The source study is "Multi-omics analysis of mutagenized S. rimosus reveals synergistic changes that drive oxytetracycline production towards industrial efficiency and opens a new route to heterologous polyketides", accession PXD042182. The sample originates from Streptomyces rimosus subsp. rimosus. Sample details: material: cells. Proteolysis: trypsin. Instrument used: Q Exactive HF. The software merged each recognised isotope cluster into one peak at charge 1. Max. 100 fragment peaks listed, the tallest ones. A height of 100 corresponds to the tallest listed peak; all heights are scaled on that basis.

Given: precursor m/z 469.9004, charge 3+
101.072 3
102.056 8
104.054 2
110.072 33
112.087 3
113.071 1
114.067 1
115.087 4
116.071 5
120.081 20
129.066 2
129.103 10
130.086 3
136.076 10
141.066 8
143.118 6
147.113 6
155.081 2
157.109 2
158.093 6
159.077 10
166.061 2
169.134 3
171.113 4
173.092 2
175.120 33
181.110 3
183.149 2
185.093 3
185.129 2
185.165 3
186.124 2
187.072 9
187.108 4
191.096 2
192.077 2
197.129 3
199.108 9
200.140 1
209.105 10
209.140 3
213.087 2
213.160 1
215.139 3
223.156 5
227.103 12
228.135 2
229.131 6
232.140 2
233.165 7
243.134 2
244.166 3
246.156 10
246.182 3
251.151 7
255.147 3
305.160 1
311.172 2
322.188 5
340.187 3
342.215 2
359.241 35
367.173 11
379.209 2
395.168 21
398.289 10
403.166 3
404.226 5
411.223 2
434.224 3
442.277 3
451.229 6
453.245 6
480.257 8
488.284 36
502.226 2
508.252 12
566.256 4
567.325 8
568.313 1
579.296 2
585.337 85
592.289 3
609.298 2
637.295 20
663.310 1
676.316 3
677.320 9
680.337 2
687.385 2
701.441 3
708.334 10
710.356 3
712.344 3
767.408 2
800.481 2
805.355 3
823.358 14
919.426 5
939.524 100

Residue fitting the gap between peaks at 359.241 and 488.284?
The gap equals 129.043 and corresponds to glutamate (E), which has a residue mass of 129.043.

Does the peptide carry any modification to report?
No, there is none to report.

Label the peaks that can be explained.
585.337: y5, 488.284: y4, 359.241: y3, 110.072: immonium H, 175.120: y1, 395.168: b4, 637.295: b6, 823.358: b8, 508.252: b5, 227.103: PE internal, 367.173: a4, 159.077: a2, 209.105: AH internal, 246.156: y2, 708.334: b7, 187.072: b2, 199.108: PE-CO internal, 567.325: y5-H2O, 102.056: immonium E, 480.257: a5, 251.151: HI internal, 229.131: y2-NH3, 158.093: y1-NH3, 451.229: EAHI internal, 322.188: AHI internal, 223.156: HI-CO internal, 112.087: immonium R-NH3, 185.093: DP-CO internal, 340.187: PEI internal, 181.110: AH-CO internal, 805.355: b8-H2O, 215.139: IE-CO internal, 185.129: IA internal, 243.134: IE internal, 157.109: y1-H2O, 342.215: y3-NH3, 680.337: a7, 213.087: DP internal, 609.298: a6, 411.223: PEIA internal, 568.313: y5-NH3

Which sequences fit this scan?
GEAHIEADPEIAR
Estimated probability: 99%
Also possible: n/a

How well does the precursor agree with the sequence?
Referenced to the computed m/z of 469.9003, the error is +0.3 ppm.

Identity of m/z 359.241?
Peak at m/z 359.241, assigned y3: the last 3 residues (IAR), charge 1+.

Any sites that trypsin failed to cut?
Missed sites: 0.